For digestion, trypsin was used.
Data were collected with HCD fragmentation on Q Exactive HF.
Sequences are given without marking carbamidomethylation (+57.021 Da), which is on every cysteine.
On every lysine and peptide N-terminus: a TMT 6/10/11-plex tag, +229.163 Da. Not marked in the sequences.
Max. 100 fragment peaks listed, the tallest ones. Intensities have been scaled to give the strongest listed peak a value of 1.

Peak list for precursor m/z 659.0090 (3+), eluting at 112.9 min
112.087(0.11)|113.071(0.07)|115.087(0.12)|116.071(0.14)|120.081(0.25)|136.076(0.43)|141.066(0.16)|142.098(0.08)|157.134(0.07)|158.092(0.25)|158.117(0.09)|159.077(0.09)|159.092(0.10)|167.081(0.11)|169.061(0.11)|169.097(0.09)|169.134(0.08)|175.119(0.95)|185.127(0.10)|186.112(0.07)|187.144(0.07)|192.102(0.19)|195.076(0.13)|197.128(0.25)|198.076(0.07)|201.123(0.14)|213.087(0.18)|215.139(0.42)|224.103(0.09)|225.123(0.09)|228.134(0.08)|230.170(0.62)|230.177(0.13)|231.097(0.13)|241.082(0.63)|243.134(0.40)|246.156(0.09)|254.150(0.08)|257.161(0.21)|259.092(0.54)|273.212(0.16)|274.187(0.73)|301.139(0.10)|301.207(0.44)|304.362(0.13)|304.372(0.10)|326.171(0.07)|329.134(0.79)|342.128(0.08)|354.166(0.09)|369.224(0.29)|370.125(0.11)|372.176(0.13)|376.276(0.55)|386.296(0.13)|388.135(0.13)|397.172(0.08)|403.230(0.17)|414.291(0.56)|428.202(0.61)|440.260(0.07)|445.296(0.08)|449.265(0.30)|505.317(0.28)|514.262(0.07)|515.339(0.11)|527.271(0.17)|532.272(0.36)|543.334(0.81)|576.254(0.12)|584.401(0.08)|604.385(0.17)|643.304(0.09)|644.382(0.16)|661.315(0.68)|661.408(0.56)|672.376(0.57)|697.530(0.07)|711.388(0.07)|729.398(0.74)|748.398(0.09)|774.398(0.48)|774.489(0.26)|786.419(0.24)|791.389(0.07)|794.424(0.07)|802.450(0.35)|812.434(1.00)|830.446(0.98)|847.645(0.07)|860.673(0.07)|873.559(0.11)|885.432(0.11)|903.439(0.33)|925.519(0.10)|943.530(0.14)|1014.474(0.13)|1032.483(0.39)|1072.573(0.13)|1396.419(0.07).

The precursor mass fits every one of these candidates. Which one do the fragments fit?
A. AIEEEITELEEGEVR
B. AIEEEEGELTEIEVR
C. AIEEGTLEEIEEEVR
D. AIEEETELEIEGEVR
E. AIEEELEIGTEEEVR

The answer is C. How many b and y ions match? 7 for A, 7 for B, 16 for C, 7 for D and 9 for E.

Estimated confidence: 99%
Annotation:
812.434: b6-18
830.446: b6
175.119: y1
543.334: b3
729.398: b5
274.187: y2
661.315: y5
241.082: internal EE-18
230.170: tag ion
672.376: b4
414.291: b2
259.092: internal EE
774.398: y6
301.207: b1
215.139: internal TL
243.134: internal IE
1032.483: y8
532.272: y4
802.450: a6
903.439: y7
197.128: internal TL-18
158.092: y1-17
257.161: y2-17
403.230: y3
141.066: internal GT-18
273.212: a1
644.382: a4
943.530: b7
388.135: internal EEE
1072.573: b8
1014.474: y8-18
372.176: internal IEE
231.097: internal EE-28
386.296: a2
112.087: imm R-17
885.432: y7-18
370.125: internal EEE-18
515.339: a3
925.519: b7-18
159.077: internal GT
643.304: y5-18
354.166: internal IEE-18
225.123: internal IE-18
711.388: b5-18
187.144: internal TL-28
514.262: y4-18